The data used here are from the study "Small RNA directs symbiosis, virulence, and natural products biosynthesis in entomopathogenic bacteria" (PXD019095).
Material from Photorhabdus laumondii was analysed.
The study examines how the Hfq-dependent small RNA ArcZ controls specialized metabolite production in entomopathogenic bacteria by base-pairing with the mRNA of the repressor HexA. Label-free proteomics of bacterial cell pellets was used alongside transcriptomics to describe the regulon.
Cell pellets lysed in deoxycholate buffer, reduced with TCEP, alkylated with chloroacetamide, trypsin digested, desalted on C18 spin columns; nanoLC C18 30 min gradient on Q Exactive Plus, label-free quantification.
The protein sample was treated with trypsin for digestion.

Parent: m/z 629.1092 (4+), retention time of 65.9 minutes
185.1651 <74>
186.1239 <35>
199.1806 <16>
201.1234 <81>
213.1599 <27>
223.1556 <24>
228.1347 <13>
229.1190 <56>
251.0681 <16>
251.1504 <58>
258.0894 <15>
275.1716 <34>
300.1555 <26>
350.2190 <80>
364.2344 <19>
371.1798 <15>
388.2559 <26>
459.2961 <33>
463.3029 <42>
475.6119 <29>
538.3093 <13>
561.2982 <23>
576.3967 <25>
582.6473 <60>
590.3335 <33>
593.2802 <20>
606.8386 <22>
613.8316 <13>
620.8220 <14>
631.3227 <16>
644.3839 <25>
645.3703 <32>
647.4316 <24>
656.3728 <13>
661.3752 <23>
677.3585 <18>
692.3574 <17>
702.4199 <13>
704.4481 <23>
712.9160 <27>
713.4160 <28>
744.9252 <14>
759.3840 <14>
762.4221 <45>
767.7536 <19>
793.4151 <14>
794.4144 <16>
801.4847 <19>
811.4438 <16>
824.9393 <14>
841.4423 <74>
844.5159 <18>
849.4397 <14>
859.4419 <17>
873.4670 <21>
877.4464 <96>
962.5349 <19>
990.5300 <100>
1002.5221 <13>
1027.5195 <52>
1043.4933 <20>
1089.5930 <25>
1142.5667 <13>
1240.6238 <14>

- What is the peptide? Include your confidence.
  VLHLLAGKPMVQHVIDTAMALGAK (very strong, 99%)

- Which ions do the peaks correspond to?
  275.1716 y3, 388.2559 y4, 459.2961 y5, 590.3335 y6, 661.3752 y7, 762.4221 y8, 877.4464 y9, 990.5300 y10, 1089.5930 y11, 613.8316 y12++, 841.4423 y16++, 561.2982 y16+++, 767.7536 y22+++, 213.1599 b2, 350.2190 b3, 463.3029 b4, 704.4481 b7, 644.3839 b12++, 712.9160 b13++, 475.6119 b13+++, 201.1234 y2-NH3, 859.4419 y9-H2O, 185.1651 a2, 186.1239 internal GK, 223.1556 internal LH-CO, 228.1347 internal VQ, 229.1190 internal ID, 251.1504 internal LH, 364.2344 internal LHL, 593.2802 internal PMVQH, 692.3574 internal PMVQHV, 713.4160 b13++ isotope

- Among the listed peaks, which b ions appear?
  b2, b3, b4, b7, b12 and b13.

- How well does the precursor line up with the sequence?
  The theoretical m/z is 629.1078, which gives an error of +2.2 ppm.

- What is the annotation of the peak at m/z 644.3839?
  Identity of m/z 644.3839: b12++ - the first 12 residues (VLHLLAGKPMVQ), charge 2+.